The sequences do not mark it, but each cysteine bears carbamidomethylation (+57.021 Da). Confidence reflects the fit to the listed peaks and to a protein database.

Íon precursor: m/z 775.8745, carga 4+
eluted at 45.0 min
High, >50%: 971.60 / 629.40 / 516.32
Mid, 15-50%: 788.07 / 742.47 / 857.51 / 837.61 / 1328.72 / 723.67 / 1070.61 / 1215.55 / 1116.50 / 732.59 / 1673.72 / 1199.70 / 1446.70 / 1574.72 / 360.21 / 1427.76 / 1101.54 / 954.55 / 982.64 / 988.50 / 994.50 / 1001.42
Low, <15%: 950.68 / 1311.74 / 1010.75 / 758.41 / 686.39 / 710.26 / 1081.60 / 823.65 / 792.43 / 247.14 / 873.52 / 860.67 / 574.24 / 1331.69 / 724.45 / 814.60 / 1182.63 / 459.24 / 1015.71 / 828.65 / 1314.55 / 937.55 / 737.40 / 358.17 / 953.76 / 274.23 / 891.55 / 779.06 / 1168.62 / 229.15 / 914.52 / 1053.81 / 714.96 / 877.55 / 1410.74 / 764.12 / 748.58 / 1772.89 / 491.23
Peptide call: MDLVDYKESSYDQVVEEVNDLLNQVR - very high
Modifications: none
Calculated mass: 3099.4707 Da
Bonds covered: 21 of 25
Measured neutral mass: 3099.469 Da
Assigned peaks:
y8	971.60
y5	629.40
y4	516.32
b13^2+	788.07
y6	742.47
y7	857.51
b14^2+	837.61
y11	1328.72
y9	1070.61
b14	1673.72
y10	1199.70
b12	1446.70
b13	1574.72
b3	360.21
y12	1427.76
y8-17	954.55
b8	994.50
y11-17	1311.74
y17^2+	1010.75
b9	1081.60
b2	247.14
b5	574.24
b11	1331.69
y20^2+ or y10-17	1182.63
b4	459.24
b11-17	1314.55
b6	737.40
y2	274.23
b13-18^2+	779.06
b10	1168.62
b2-18	229.15
y23^3+	914.52
y12-17	1410.74
y13^2+	764.12
b15	1772.89

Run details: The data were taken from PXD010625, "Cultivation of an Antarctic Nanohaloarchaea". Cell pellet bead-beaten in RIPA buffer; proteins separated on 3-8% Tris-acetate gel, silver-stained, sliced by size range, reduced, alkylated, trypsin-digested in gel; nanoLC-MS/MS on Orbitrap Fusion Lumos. The peptides come from proteins digested with trypsin. Mass spectrometer used: Orbitrap Fusion Lumos. Fragment masses are of low resolution, good to about 0.5 m/z.